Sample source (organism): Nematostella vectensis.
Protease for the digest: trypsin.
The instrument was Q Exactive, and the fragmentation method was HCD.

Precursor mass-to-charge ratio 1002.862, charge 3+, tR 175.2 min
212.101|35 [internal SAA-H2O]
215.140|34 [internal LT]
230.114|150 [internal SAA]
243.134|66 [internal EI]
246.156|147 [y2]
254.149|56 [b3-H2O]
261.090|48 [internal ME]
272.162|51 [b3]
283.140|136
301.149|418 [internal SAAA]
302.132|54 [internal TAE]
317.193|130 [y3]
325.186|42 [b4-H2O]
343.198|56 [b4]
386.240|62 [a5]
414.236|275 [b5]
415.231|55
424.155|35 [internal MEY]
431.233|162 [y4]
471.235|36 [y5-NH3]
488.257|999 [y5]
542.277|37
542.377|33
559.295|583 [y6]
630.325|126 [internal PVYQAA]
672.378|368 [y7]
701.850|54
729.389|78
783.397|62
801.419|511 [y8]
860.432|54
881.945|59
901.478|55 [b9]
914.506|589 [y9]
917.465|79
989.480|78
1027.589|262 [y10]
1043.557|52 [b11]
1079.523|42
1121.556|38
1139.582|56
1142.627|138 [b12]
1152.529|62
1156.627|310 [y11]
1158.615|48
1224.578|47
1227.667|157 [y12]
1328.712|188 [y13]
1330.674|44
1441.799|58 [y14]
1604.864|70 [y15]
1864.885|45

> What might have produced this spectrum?
  ISAAAPVYQAAVMEYLTAEILELAGNAAR (99%)